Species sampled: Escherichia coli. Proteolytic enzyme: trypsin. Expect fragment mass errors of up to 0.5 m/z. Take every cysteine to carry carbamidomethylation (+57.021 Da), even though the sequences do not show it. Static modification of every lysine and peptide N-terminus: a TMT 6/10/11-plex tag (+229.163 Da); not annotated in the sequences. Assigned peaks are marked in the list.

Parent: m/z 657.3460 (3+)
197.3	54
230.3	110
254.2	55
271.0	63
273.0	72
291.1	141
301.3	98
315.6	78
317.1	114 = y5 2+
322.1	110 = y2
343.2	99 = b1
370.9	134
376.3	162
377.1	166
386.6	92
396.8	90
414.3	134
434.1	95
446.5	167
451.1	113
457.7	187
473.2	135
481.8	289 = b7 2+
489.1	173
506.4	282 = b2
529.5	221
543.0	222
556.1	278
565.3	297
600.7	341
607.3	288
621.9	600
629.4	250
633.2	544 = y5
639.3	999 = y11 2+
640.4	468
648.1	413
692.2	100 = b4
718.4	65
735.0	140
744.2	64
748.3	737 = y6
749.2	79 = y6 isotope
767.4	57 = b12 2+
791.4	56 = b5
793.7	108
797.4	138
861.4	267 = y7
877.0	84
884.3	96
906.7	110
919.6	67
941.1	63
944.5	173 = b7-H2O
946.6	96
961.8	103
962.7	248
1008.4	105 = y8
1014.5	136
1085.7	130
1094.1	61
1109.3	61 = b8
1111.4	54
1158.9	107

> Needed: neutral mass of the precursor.
1969.016 Da, i.e. (m/z − 1.00728) × 3.

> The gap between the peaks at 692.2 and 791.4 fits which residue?
Peak-to-peak difference 99.2; matches valine (V), residue mass 99.1.

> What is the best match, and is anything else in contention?
IYADVNGFLDPVDFR
Probability: 0.99
Other candidates: none found

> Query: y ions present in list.
y2, y5, y6, y7, y8 and y11.